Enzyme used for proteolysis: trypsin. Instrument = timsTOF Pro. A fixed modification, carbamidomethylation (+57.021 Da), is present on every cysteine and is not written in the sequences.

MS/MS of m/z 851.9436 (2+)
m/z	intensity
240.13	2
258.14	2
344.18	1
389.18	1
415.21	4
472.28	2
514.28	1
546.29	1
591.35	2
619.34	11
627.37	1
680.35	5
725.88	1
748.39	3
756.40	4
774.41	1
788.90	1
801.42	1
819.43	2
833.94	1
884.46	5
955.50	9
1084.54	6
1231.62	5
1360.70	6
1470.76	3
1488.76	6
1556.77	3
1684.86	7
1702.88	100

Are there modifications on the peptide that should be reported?
No modifications to list.

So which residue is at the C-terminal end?
Lysine, written K.

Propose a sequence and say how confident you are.
TIEKFEAGAEIVMHK (high)

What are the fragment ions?
344.18 b3 | 415.21 y3 | 472.28 b4 | 514.28 y4 | 591.35 a5 | 619.34 b5 | 627.37 y5 | 680.35 y12^2+ | 748.39 b6 | 756.40 y6 | 801.42 y14^2+ | 819.43 b7 | 884.46 y8 | 955.50 y9 | 1084.54 y10 | 1231.62 y11 | 1470.76 y13-H2O | 1488.76 y13 | 1556.77 b14 | 1702.88 prec